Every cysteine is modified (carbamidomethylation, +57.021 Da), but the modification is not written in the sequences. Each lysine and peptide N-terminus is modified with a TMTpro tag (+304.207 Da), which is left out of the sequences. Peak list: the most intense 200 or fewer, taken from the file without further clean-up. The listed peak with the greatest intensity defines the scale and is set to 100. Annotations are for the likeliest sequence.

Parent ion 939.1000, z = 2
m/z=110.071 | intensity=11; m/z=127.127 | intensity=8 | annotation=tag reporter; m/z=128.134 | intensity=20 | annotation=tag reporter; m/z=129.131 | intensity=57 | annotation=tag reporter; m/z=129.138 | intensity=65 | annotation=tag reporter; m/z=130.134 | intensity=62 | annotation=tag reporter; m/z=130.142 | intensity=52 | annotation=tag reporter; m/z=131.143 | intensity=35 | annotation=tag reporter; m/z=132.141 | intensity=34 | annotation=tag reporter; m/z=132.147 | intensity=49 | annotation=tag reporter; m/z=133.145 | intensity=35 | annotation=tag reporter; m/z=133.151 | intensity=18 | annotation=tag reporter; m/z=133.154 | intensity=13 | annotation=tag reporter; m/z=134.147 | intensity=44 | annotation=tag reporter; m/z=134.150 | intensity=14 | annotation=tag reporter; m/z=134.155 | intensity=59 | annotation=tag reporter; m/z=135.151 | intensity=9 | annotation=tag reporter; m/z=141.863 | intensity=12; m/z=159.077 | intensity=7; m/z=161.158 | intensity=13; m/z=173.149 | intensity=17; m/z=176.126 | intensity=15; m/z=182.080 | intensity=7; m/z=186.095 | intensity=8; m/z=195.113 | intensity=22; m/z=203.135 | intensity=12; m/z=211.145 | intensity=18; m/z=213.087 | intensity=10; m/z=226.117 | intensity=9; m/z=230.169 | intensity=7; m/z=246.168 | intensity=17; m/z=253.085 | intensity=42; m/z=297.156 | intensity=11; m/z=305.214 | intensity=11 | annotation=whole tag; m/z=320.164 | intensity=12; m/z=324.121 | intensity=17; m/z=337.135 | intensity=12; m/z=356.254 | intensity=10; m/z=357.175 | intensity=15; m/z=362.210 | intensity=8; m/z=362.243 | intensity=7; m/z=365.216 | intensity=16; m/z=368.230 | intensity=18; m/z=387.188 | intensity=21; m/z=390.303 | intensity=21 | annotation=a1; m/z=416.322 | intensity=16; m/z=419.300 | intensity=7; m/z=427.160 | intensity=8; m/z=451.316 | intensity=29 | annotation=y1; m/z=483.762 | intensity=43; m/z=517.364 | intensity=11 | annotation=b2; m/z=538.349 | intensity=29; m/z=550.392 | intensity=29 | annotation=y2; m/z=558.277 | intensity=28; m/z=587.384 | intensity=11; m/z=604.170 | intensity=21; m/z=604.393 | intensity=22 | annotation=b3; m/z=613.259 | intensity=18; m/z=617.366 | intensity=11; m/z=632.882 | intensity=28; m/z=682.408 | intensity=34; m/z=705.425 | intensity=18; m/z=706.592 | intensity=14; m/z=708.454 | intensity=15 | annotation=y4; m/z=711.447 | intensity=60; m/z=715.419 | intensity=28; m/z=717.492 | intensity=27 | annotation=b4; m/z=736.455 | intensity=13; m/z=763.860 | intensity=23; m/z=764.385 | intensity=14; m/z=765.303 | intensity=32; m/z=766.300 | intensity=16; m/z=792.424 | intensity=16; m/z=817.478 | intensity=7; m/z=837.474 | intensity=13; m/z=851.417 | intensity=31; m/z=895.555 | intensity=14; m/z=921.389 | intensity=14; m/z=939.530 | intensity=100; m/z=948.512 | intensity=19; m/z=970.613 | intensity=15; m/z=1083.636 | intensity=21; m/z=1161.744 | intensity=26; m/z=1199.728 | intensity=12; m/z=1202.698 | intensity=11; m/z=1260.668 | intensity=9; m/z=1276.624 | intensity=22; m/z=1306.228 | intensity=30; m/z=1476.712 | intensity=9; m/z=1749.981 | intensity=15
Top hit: LVSIPELLSAVK
How sure: very likely
Modified residues: only the fixed ones
Elemental formula: C75[13C]14H155N15[15N]4O23
Calculated monoisotopic mass: 1876.1894 Da
Matched intensity: 37%
Bond coverage: 6 of 11
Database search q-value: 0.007
Protein's organism: Homo sapiens
Stretches of unproven order: L1-V2, P5-L8, S9-A10

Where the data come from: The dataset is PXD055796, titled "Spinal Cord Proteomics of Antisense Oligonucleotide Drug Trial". The sample under study is from Homo sapiens. Sample details: run type: fraction series; material: spinal cord tissue; extract: high-pH reversed-phase peptide fraction; fraction: 49. Proteins were subjected to digestion with trypsin. Measured on Orbitrap Astral (HCD).